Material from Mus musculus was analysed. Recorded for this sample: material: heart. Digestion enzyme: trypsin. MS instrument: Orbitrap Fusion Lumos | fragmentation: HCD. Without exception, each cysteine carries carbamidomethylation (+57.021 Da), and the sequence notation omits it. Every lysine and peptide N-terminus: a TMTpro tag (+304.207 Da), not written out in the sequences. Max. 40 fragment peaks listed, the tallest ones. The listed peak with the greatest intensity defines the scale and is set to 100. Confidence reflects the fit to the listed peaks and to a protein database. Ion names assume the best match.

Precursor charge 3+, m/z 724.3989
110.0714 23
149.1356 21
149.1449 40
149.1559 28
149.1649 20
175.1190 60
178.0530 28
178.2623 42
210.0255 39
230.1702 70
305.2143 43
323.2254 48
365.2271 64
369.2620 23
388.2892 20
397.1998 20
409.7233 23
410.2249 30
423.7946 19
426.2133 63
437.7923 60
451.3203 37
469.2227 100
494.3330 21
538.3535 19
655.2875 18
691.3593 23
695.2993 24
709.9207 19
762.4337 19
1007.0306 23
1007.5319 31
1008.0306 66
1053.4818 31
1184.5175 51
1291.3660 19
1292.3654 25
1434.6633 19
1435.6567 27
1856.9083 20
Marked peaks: 175.12 [y1], 469.22 [y3], 655.29 [y5], 1053.48 [y9], 1184.52 [y10], 1434.66 [y12], 369.26 [b1 2+], 437.79 [b2 2+], 494.33 [b3 2+], 110.07 [immonium H], 305.21 [intact tag], 1435.66 [y12 isotope]
Leading candidate: KHIMGQNVADYMR [0.99]
Modified residues: only the fixed ones
Monoisotopic mass: 2170.1636 Da
Bond coverage: 7 of 12
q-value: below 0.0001
From protein: Large ribosomal subunit protein uL18 (Rpl5, P47962)
Location: 197-209
Taxon: Mus musculus
Residues the ladder does not order: G5-V8, A9-D10, Y11-M12